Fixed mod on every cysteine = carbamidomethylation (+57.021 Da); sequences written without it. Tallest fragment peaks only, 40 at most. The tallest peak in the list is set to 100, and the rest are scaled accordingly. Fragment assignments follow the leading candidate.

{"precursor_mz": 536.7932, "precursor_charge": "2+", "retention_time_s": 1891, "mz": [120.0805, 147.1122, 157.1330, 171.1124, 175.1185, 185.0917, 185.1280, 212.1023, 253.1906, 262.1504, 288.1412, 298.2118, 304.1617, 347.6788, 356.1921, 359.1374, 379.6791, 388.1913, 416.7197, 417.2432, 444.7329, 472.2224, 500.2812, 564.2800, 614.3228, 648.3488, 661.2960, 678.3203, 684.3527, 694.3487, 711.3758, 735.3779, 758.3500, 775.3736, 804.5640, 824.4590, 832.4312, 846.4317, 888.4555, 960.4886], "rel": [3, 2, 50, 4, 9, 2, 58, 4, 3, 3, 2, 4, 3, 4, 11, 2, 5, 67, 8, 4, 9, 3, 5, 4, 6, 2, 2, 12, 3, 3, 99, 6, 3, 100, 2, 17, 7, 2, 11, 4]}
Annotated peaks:
y1	175.1185
y2	304.1617
y3	417.2432
y4	564.2800
y5	678.3203
y6	775.3736
y6 2+	388.1913
y7	888.4555
y7 2+	444.7329
b2	185.1280
b3	298.2118
y4-CH4SO	500.2812
y5-CH4SO	614.3228
y5-NH3	661.2960
y6-CH4SO	711.3758
y6-NH3	758.3500
y6-CH4SO 2+	356.1921
y6-NH3 2+	379.6791
y7-CH4SO	824.4590
a2	157.1330
internal PN	212.1023
internal PNM(ox)	359.1374
internal IPNM(ox)	472.2224
Best candidate: AIIPNM(ox)IER
Conf.: very high, 99%
Modifications: oxidation on M6
Theoretical neutral mass: 1071.5747 Da
Share of listed intensity explained: 89%
Bond coverage: 7 of 8
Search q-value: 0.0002
Species: Flavobacterium johnsoniae
Precursor neutral mass: 1071.572 Da

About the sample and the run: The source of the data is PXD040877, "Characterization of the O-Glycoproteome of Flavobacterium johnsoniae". Material from Flavobacterium johnsoniae UW101 was analysed. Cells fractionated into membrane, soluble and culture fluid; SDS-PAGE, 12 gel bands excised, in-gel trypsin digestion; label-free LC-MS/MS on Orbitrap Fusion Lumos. Conditions of this sample: strain: UW101; extract: SDS-PAGE gel bands, trypsin digest. The protease here was trypsin. These spectra were measured on Orbitrap Fusion Lumos.